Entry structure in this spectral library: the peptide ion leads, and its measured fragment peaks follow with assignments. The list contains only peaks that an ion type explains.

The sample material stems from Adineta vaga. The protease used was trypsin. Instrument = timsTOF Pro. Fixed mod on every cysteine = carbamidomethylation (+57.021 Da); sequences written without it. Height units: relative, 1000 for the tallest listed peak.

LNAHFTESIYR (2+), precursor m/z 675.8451
[408.239,73] [a4];
[436.228,92] [b4];
[526.761,150] [y8 2+];
[538.299,100] [y4];
[562.281,150] [y9 2+];
[583.299,83] [b5];
[619.303,137] [y10 2+];
[649.323,30] [y5-H2O];
[666.328,32] [b6-H2O];
[667.333,142] [y5];
[768.390,289] [y6];
[915.460,468] [y7];
[1052.509,63] [y8];
[1123.547,57] [y9];
[1220.560,51] [y10-NH3];
[1350.686,1000] [parent]
Probability: 99%

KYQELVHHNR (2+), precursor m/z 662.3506
[426.224,30] [y3];
[508.262,20] [y8-NH3 2+];
[516.771,18] [y8 2+];
[563.280,93] [y4];
[653.842,49] [parent-NH3 2+];
[761.421,29] [b6];
[775.433,40] [y6];
[898.478,27] [b7];
[904.473,44] [y7];
[1032.532,86] [y8];
[1195.597,116] [y9];
[1323.694,1000] [parent]
Probability: 99%

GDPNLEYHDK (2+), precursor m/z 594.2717
[381.185,43] [y3-H2O];
[399.201,89] [y3];
[455.191,47] [b8-NH3 2+];
[545.201,39] [int(EYHD)];
[562.269,123] [y4];
[585.272,46] [parent-H2O 2+];
[673.294,54] [y5-H2O];
[691.306,284] [y5];
[754.351,40] [int(PNLEYH)];
[804.393,253] [y6];
[901.410,65] [y7-NH3];
[918.430,203] [y7];
[998.466,106] [y8-NH3];
[1015.488,1000] [y8];
[1130.518,47] [y9];
[1187.544,171] [parent]
Probability: 99%